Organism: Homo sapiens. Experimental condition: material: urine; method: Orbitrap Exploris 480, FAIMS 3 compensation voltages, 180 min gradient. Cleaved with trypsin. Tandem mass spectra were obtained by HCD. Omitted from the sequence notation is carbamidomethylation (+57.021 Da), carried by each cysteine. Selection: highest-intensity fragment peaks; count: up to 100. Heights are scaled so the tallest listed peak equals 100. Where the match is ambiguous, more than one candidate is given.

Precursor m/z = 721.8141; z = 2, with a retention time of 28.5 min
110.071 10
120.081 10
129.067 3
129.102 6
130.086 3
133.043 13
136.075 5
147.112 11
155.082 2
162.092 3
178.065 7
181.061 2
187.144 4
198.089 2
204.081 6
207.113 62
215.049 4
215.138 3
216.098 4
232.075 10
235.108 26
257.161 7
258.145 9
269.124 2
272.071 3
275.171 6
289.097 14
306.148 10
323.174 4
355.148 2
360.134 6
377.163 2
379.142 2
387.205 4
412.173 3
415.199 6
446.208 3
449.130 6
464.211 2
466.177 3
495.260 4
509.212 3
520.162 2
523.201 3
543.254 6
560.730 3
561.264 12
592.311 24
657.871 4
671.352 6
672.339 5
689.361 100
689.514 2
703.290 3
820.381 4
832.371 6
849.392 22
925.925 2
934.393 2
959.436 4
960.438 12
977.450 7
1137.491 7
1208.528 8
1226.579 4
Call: SFACQCPPGYQK
Estimated confidence: secure, 99%
Other candidates: none
Calculated mass: 1441.6119 Da | Error: +1.2 ppm | Share of listed intensity explained: 79% | Residues the ladder does not order: S1-F2, G9-Y10
Peak annotations: [(147.112, "y1"), (275.171, "y2"), (495.260, "y4"), (592.311, "y5"), (689.361, "y6"), (849.392, "y7"), (977.450, "y8"), (1137.491, "y9"), (1208.528, "y10"), (235.108, "b2"), (306.148, "b3"), (466.177, "b4"), (129.102, "y1-H2O"), (130.086, "y1-NH3"), (257.161, "y2-H2O"), (258.145, "y2-NH3"), (672.339, "y6-NH3"), (832.371, "y7-NH3"), (960.438, "y8-NH3"), (560.730, "y9-NH3^2"), (207.113, "a2"), (155.082, "internal PG"), (204.081, "internal AC-CO"), (232.075, "internal AC"), (289.097, "internal CQ"), (360.134, "internal ACQ"), (379.142, "internal FAC"), (415.199, "internal PPGY"), (446.208, "internal PGYQ"), (449.130, "internal CQC"), (520.162, "internal ACQC"), (543.254, "internal PPGYQ"), (120.081, "imm(F)"), (133.043, "imm(C(cam))"), (136.075, "imm(Y)")]